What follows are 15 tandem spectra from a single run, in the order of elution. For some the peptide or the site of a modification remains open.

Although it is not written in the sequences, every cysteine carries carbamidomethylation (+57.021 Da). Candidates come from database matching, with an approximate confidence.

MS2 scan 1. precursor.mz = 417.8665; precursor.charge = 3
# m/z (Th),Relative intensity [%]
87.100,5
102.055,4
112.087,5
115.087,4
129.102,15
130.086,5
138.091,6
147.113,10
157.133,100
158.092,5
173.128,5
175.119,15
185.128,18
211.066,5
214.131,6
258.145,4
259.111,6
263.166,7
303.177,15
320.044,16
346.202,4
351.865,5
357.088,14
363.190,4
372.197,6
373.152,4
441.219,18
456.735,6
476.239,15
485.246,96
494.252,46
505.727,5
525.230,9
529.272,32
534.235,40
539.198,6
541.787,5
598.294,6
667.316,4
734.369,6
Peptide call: ALGSARS(+79.97)PEGAR
Estimated confidence: fairly confident, 90%
Not ruled out: ALGS(+79.97)ARSPEGAR - doubtful, 5%
Positional isomers that this scan does not fully resolve.
Ion assignments for the first candidate: a2 (157.133), y10-H3PO4 2+ (485.246), y10 2+ (534.235), y5 (529.272), b2 (185.128), y3 (303.177), y1 (175.119), y10-H2O 2+ (525.230), y9-H3PO4 2+ (456.735), y6-H3PO4 (598.294), internal GSAR (372.197), y9 2+ (505.727), y1-NH3 (158.092), y11-H3PO4 2+ (541.787), immonium R-NH3 (112.087), immonium E (102.055), internal LGS (258.145)

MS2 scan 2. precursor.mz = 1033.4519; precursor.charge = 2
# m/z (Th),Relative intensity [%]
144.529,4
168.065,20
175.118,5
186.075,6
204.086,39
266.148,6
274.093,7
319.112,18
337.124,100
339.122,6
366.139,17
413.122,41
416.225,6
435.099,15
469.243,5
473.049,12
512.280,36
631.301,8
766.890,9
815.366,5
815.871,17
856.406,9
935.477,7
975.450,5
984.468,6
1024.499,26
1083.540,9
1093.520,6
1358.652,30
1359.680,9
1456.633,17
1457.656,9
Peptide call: AKTQT(+79.97)PPAS(+79.97)PAPQPTEER
Estimated confidence: leaning, 70%
Not ruled out: AKT(+79.97)QTPPAS(+79.97)PAPQPTEER - doubtful, 20%
Positional isomers that this scan does not fully resolve.
Ion assignments for the first candidate: b5-H3PO4 (512.280), y13-H3PO4 (1358.652), y9 (1024.499), y13 (1456.633), y7 (856.406), y5 (631.301), internal PPA (266.148), y10-H3PO4 (1093.520), precursor-H3PO4 2+ (984.468), y1 (175.118)

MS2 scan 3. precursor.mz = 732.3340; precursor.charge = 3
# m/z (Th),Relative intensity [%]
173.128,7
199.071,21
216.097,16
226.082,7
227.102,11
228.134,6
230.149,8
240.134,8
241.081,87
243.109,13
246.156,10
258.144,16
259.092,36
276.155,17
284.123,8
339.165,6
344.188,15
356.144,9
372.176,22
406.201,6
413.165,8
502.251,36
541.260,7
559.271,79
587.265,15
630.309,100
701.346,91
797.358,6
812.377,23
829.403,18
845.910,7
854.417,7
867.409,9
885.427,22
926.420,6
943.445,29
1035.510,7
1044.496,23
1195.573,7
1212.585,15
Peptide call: (+42.01)-SELNTKTS(+79.97)PATNQAAGPEEK
Estimated confidence: fairly confident, 85%
Not ruled out: (+42.01)-SELNTKT(+79.97)SPATNQAAGPEEK - doubtful, 10%
Positional isomers that this scan does not fully resolve.
Ion assignments for the first candidate: y6 (630.309), y7 (701.346), b2-H2O (241.081), y5 (559.271), y4 (502.251), b2 (259.092), y9 (943.445), y10 (1044.496), y8-NH3 (812.377), b8-H3PO4 (885.427), b3 (372.176), y8 (829.403), y2 (276.155), y2-H2O (258.144), internal NT (216.097), y12 (1212.585), b5 (587.265), internal NQ (243.109), internal PE (227.102), internal PEE (356.144), internal GPEE (413.165), internal GPE (284.123), internal TK (230.149), y5-H2O (541.260), internal LN (228.134), y8-H2O 2+ (406.201), y9-NH3 (926.420)

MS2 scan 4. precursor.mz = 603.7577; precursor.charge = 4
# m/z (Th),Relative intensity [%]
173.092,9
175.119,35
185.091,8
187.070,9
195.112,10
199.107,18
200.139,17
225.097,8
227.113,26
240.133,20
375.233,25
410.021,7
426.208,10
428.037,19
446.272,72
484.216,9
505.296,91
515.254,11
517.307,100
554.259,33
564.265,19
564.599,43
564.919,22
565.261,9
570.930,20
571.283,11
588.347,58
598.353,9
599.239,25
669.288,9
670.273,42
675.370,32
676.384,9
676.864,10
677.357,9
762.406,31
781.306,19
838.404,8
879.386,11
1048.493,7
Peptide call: HSDS(+79.97)GSDSKHDATASSSSAAATVR
Estimated confidence: doubtful, 15%
Not ruled out: HSDSGS(+79.97)DSKHDATASSSSAAATVR - doubtful, 15%; HSDSGSDSKHDATASS(+79.97)SSAAATVR - doubtful, 15%; HSDSGSDS(+79.97)KHDATASSSSAAATVR - doubtful, 15%
Positional isomers that this scan does not fully resolve.
Ion assignments for the first candidate: y5 (517.307), y4 (446.272), y6 (588.347), y1 (175.119), y7 (675.370), y8 (762.406), y3 (375.233), b2 (225.097)

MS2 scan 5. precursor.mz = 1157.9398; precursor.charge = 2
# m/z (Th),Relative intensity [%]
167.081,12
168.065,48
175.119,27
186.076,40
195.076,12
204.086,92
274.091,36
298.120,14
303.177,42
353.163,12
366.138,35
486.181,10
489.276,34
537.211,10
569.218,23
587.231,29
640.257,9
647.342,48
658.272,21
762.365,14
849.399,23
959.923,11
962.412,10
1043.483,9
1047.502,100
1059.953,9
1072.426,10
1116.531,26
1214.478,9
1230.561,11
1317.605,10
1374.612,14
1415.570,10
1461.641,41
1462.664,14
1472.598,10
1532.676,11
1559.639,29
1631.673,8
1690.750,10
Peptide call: MS(+79.97)PMGTASGSNS(+79.97)PTSDSASVQR
Estimated confidence: confident, 98%
Ion assignments: y10 (1047.502), y6 (647.342), y2 (303.177), y15-H3PO4 (1461.641), y4 (489.276), b6-H3PO4 (587.231), y15 (1559.639), y1 (175.119), y11-H3PO4 (1116.531), y8 (849.399), b7-H3PO4 (658.272), y7 (762.365), b3-H3PO4 (298.120), y14-H3PO4 (1374.612), y12-H3PO4 (1230.561), y20-H3PO4 2+ (959.923), y16-H3PO4 (1532.676), y18-H3PO4 (1690.750), y13 (1415.570), y14 (1472.598), b5-H3PO4 (486.181), y13-H3PO4 (1317.605)

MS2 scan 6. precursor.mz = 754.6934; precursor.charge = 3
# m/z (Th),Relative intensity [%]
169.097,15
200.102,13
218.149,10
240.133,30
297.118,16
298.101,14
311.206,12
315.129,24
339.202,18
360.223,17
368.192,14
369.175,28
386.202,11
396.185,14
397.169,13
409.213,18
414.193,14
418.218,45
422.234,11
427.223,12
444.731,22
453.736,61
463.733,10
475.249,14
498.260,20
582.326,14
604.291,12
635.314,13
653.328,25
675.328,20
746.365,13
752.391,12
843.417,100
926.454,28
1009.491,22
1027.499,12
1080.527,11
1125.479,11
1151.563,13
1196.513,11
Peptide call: QADVPAAVTAAAATT(+79.97)PAAEDAAAK
Estimated confidence: confident, 98%
Ion assignments: y9 (843.417), internal PAA (240.133), y10-H3PO4 (926.454), internal PAAE (369.175), b7 (653.328), b3 (315.129), y7 (675.328), internal VPAA (339.202), y4 (360.223), b3-H2O (297.118), internal PA (169.097), b3-NH3 (298.101), b4-H2O (396.185), b4 (414.193), y5 (475.249), b7-H2O (635.314), b2 (200.102), y8 (746.365), b4-NH3 (397.169), y11-H3PO4 (1027.499), y6 (604.291), b8 (752.391), y11 (1125.479), a4 (386.202), y12 (1196.513), y10-H3PO4 2+ (463.733), y2 (218.149)

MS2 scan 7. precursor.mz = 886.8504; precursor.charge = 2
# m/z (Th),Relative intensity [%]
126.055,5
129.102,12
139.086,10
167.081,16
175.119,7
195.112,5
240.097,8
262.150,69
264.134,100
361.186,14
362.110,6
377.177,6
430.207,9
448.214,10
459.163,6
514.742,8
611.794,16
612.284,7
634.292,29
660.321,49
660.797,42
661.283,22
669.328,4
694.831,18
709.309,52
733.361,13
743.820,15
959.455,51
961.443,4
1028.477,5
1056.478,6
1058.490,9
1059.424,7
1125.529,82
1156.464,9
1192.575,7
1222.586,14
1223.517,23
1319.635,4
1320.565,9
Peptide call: STS(+79.97)PPPS(+79.97)PEVWADSR
Estimated confidence: fairly confident, 95%
Ion assignments: y10-H3PO4 (1125.529), y2 (262.150), y12 2+ (709.309), y8 (959.455), y12-H3PO4 2+ (660.321), y5 (634.292), y10 (1223.517), y11-H3PO4 2+ (611.794), y13-H3PO4 2+ (743.820), y11-H3PO4 (1222.586), y6 (733.361), y4 (448.214), y11 (1320.565), y4-H2O (430.207), y9-H3PO4 2+ (514.742), y1 (175.119), internal S(+79.97)PPP (459.163), y3 (377.177), internal S(+79.97)PP (362.110), y9-H3PO4 (1028.477), internal PP (195.112), y12-H3PO4 (1319.635)

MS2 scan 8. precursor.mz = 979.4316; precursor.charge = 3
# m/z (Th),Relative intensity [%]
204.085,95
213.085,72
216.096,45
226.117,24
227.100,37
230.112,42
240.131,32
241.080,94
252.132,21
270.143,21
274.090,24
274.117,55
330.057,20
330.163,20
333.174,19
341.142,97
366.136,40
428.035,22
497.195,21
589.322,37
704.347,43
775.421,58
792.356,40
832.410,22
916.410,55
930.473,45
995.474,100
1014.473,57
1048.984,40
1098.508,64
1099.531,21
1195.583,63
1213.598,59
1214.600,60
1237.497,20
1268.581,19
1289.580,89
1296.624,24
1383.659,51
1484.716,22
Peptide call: QSSPDQVS(+79.97)PVSEMTSTSLYQDKQEGK
Estimated confidence: confident, 99%
Ion assignments: y8 (995.474), internal PDQ (341.142), y20-H3PO4 2+ (1098.508), y10 (1195.583), y18 2+ (1014.473), y16 2+ (916.410), y12 (1383.659), b2 (216.096), y6 (704.347), y19-H3PO4 2+ (1048.984), y5 (589.322), y11 (1296.624), y13 (1484.716), y7 (832.410), b5-H2O (497.195), y23-H3PO4 2+ (1268.581), y3 (333.174)

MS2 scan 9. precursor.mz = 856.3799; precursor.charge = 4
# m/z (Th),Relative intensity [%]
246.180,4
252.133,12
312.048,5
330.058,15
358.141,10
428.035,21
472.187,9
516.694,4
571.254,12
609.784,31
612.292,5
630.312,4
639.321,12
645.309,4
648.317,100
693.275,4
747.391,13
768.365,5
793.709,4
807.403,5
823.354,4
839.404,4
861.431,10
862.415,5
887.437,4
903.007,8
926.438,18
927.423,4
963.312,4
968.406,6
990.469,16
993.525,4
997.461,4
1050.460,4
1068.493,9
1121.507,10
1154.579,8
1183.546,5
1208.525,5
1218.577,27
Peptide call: GGDSPDSS(+79.97)PEEQKSVIEIPTAPMENVPSTESK
Estimated confidence: doubtful, 35%
Not ruled out: GGDS(+79.97)PDSSPEEQKSVIEIPTAPMENVPSTESK - doubtful, 30%; GGDSPDSSPEEQKS(+79.97)VIEIPTAPMENVPSTESK - doubtful, 10%; GGDSPDS(+79.97)SPEEQKSVIEIPTAPMENVPSTESK - doubtful, 10%
Positional isomers that this scan does not fully resolve.
Ion assignments for the first candidate: y6 (648.317), y11 2+ (609.784), y11 (1218.577), y9 (990.469), y7 (747.391), internal PMENV (571.254), internal PME (358.141), y10 (1121.507), y8 (861.431), internal PMEN (472.187), b18 2+ (968.406), b23-NH3 2+ (1208.525), internal PEEQK (612.292), y6-H2O (630.312), y12 2+ (645.309)

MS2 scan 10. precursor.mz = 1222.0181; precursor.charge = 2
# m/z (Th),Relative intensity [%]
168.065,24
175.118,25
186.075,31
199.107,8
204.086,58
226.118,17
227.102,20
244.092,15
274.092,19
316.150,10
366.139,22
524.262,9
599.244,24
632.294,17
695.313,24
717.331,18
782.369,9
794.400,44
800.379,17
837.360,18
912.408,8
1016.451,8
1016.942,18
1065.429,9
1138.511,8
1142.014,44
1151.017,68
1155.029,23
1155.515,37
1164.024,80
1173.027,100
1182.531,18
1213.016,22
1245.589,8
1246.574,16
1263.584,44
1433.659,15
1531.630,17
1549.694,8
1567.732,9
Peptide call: ELAPAWEDTS(+79.97)PEQDNRYWR
Estimated confidence: fairly confident, 90%
Ion assignments: precursor-H3PO4 2+ (1173.027), y9 (1263.584), y5 (794.400), y1 (175.118), internal PAWED (599.244), precursor-H2O 2+ (1213.016), y11-H3PO4 2+ (717.331), y9 2+ (632.294), y11 (1531.630), y11-H3PO4 (1433.659), y16 2+ (1065.429), y3 (524.262), b8 (912.408), y16-H3PO4 2+ (1016.451)

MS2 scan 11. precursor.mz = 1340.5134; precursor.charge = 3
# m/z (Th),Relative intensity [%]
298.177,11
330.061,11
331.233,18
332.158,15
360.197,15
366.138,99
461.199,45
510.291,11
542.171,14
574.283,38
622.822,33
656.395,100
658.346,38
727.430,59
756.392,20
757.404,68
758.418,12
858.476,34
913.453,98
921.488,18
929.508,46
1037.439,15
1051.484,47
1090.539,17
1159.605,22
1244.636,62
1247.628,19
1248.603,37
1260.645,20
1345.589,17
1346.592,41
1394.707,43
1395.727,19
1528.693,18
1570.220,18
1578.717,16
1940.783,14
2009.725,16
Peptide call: IDEPS(+79.97)T(+79.97)PYHSMM(+15.99)GDDEDACSDTETTEAMAPDILAK
Estimated confidence: doubtful, 10%
Not ruled out: IDEPS(+79.97)T(+79.97)PYHSM(+15.99)MGDDEDACSDTETTEAMAPDILAK - doubtful, 10%; IDEPST(+79.97)PYHS(+79.97)M(+15.99)MGDDEDACSDTETTEAMAPDILAK - doubtful, 5%; IDEPST(+79.97)PYHSM(+15.99)MGDDEDACS(+79.97)DTETTEAMAPDILAK - doubtful, 5%
Positional isomers that this scan does not fully resolve.
Ion assignments for the first candidate: y6 (656.395), y7 (727.430), y9 (929.508), y8 (858.476), y11 (1159.605), y12 (1260.645), y3 (331.233), internal PDILA (510.291)

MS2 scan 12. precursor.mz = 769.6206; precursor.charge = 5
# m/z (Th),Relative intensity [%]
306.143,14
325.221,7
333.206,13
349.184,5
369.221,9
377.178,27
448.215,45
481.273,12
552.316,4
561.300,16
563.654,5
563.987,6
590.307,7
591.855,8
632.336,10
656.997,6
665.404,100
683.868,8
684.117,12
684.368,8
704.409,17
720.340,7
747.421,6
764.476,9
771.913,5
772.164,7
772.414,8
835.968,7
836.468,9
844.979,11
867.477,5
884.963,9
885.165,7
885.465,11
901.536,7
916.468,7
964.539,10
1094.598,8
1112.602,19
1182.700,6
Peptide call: (-17.03)-QPPAALAKPPGTPPSLGTSPVKPPS(+79.97)PGAPALHVPAKPPR
Estimated confidence: leaning, 70%
Not ruled out: (-17.03)-QPPAALAKPPGTPPSLGTS(+79.97)PVKPPSPGAPALHVPAKPPR - doubtful, 10%
Positional isomers that this scan does not fully resolve.
Ion assignments for the first candidate: y6 (665.404), b5 (448.215), b4 (377.178), b12 (1112.602), y14 2+ (704.409), b6 (561.300), b3 (306.143), y6 2+ (333.206), y17 2+ isotope (885.465), b7 (632.336), y3 (369.221), y17-H3PO4 2+ isotope (836.468), y17 2+ (884.963), y7 (764.476), y11 2+ (591.855), b12-H2O (1094.598), y8 (901.536), b20-NH3 2+ (916.468), internal PVK (325.221), y17-H3PO4 2+ (835.968), y17 3+ (590.307), y11 (1182.700), a4 (349.184)

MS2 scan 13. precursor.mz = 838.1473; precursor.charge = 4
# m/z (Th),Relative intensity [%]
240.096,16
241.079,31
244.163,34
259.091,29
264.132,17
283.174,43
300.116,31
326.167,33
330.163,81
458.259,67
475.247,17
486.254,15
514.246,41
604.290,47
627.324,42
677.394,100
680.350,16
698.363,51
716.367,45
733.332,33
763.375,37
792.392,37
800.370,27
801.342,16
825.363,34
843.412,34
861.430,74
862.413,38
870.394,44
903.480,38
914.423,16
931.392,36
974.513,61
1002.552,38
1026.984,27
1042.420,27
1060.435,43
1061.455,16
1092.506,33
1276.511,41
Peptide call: TPDSLIAYIPGKPSPIPEVSEES(+79.97)EEEEQAK
Estimated confidence: fairly confident, 90%
Ion assignments: b8 (861.430), b9 (974.513), b7 (698.363), y5 (604.290), y9-H3PO4 (1060.435), internal PGK (283.174), b5 (514.246), y11-H3PO4 (1276.511), y8-H3PO4 (931.392), b8-H2O (843.412), internal PEV (326.167), y6 (733.332), internal PDS (300.116), y4 (475.247), b7-H2O (680.350), y14-H3PO4 2+ (801.342), a5 (486.254)

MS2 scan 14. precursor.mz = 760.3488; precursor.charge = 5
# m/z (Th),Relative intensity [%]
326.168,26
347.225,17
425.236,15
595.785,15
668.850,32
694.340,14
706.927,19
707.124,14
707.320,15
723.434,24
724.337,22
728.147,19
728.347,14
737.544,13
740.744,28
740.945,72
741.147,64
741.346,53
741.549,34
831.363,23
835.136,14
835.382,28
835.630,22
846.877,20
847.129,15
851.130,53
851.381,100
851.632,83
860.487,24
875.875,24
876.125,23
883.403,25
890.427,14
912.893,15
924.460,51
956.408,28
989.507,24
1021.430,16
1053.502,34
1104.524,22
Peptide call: VAKPDLVHQEAVDKEESYES(+79.97)SGEHESLTM(+15.99)ESLK
Estimated confidence: tentative, 45%
Not ruled out: VAKPDLVHQEAVDKEESYESS(+79.97)GEHESLTM(+15.99)ESLK - tentative, 40%
Positional isomers that this scan does not fully resolve.
Ion assignments for the first candidate: precursor-H3PO4 5+ isotope (740.945), precursor-H3PO4 5+ 2nd isotope (741.147), precursor-H3PO4 5+ 3rd isotope (741.346), y8 (924.460), y9 (1053.502), precursor-H3PO4 5+ (740.744), y17-H3PO4 2+ (956.408), internal PDL (326.168), b7 (723.434), y9-CH4SO (989.507), b8 (860.487), y15-H3PO4 2+ (831.363), y3 (347.225), y10 2+ (595.785), internal PDLV (425.236), y6-NH3 (707.320), y16-H3PO4 2+ (912.893)

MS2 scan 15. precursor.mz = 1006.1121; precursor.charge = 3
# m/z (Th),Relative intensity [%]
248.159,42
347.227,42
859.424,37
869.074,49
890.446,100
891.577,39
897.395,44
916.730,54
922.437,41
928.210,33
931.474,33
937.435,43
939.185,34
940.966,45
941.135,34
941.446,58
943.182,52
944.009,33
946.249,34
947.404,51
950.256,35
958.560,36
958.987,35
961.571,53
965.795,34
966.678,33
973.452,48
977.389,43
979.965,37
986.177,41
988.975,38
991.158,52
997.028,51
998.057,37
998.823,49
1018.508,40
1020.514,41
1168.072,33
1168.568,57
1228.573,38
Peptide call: S(+79.97)LM(+15.99)SS(+79.97)PEDLTKDFEELKAEEVDVTK
Estimated confidence: tentative, 40%
Not ruled out: S(+79.97)LM(+15.99)S(+79.97)SPEDLTKDFEELKAEEVDVTK - doubtful, 10%; SLM(+15.99)S(+79.97)S(+79.97)PEDLTKDFEELKAEEVDVTK - doubtful, 10%
Positional isomers that this scan does not fully resolve.
Ion assignments for the first candidate: y8 (890.446), y20 2+ isotope (1168.568), precursor-H3PO4 3+ (973.452), y16 2+ (940.966), y2 (248.159), y3 (347.227), y20 2+ (1168.072)

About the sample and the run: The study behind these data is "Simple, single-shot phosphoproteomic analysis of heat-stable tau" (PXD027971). Species listed for the study: Macaca mulatta and Rattus norvegicus. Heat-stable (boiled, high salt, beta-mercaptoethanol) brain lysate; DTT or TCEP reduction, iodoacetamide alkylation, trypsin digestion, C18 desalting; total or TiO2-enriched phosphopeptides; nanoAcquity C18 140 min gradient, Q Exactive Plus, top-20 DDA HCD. Sample details: material: dorsolateral prefrontal cortex; time: 15.5 years of age; age group: young; extract: heat-stable fraction, TiO2 phosphopeptide enrichment. Protease for the digest: trypsin.